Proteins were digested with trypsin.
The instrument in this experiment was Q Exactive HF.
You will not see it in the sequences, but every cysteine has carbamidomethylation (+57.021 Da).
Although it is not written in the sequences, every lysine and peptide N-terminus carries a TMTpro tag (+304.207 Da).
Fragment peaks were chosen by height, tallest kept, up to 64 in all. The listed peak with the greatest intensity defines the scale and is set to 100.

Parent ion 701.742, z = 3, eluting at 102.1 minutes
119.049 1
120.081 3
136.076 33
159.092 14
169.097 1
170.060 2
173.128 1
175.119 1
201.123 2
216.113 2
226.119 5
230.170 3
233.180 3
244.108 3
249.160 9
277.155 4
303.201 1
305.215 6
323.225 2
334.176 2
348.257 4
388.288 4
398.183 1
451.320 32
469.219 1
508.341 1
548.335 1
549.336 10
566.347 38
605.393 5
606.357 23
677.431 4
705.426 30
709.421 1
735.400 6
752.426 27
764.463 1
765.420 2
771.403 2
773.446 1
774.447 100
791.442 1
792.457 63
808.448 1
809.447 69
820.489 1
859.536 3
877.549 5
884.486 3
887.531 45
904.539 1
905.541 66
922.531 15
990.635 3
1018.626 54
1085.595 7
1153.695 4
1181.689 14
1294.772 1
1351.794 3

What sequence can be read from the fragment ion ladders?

With a charge of 3+, the precursor at m/z 701.742 amounts to 2102.204 Da as a neutral molecule.

y series, read from the C-terminus, starting from water plus a proton (19.018):
y1 451.320: +432.302 = K(+304.21)
y2 566.347: +115.027 = D
y3 752.426: +186.079 = W
y4 809.447: +57.021 = G
y5 922.531: +113.084 = L/I
y6 1085.595: +163.064 = Y
Remainder from the last y ion to MH+: 1017.62 = unidentified residues

The b series goes from the N-terminus, and its starting value is a proton (1.007):
b2 549.336: +548.329 = a gap, perhaps F + P, or L/I + M, after taking off the terminal +304.21
b3 606.357: +57.021 = G
b4 705.426: +99.069 = V
b5 792.457: +87.031 = S
b6 905.541: +113.084 = L/I
b7 1018.626: +113.085 = L/I
b8 1181.689: +163.063 = Y
b9 1294.772: +113.083 = L/I
b10 1351.794: +57.022 = G
Subtracting water and the last b ion from MH+: 733.41 = unidentified residues

Partial sequence: (548.329 Da)GVSLLYLGWDK. L is written for L/I.

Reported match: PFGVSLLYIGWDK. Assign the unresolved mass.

548.329: (tmtpro)-PF, 548.328 by calculation
Its calculated mass is 2102.206 Da, and the precursor gives 2102.204.

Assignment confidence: 99%
Identified fragments:
774.447: b5-18
809.447: y4
905.541: b6
792.457: b5
1018.626: b7
887.531: b6-18
566.347: y2
136.076: imm(Y)
451.320: y1
705.426: b4
752.426: y3
606.357: b3
922.531: y5
159.092: imm(W)
1181.689: b8
549.336: b2
249.160: int LY-28
1085.595: y6
305.215: cleaved tag
735.400: y3-17
877.549: a6
277.155: int LY
677.431: a4
1153.695: a8
120.081: imm(F)
244.108: int GW
990.635: a7
1351.794: b10
216.113: int GW-28
334.176: int YIG
201.123: int SL
791.442: y4-18
764.463: a5
1294.772: b9
173.128: int SL-28
548.335: y2-18